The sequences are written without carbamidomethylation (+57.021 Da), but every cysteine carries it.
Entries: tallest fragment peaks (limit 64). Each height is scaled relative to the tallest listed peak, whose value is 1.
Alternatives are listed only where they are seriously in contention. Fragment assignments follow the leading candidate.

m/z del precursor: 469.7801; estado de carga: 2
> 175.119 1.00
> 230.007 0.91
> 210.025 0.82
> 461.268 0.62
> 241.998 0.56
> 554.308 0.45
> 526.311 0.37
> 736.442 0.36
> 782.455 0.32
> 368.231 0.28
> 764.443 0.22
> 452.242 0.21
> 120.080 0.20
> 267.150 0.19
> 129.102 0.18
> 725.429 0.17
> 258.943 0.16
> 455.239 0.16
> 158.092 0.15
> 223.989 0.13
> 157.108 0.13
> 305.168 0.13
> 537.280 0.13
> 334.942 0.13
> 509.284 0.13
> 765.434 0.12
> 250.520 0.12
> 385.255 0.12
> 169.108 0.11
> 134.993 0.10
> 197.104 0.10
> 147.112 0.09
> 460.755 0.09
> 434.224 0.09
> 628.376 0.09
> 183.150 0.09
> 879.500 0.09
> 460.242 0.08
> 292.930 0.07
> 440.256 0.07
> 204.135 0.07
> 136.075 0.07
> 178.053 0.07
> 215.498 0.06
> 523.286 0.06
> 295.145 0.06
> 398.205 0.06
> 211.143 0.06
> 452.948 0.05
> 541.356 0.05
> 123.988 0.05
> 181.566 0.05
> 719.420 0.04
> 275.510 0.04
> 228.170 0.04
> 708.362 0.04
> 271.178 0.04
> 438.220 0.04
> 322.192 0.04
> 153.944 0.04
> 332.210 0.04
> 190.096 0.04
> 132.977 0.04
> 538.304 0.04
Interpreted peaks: y1-H2O+ (157.108), y1-NH3+ (158.092), y1+ (175.119), b2-NH3+ (197.104), y5++ (271.178), y3-NH3+ (368.231), y3+ (385.255), b5+ (455.239), precursor-NH3++ (461.268), a6+ (526.311), b6-NH3+ (537.280), y5+ (541.356), b6+ (554.308), y6+ (628.376), y7+ (725.429), b8+ (764.443), y8-NH3+ (765.434), y8+ (782.455)
Potential peptides:
- RGPSGVPLR | 99%
Mods: none | Chemical formula: C40H71N15O11 | Calculated monoisotopic mass: 937.5457 Da | Mass error: -0.1 ppm | Intensity explained: 42% | Bond coverage: 7 of 8 | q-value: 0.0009 | Species: Homo sapiens | Termini: one end was not made by the enzyme | Order not fixed by the main ion series: P7-L8

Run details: Derived from Homo sapiens. The digesting enzyme was trypsin. Tandem mass spectra were obtained on Orbitrap Eclipse by means of HCD fragmentation.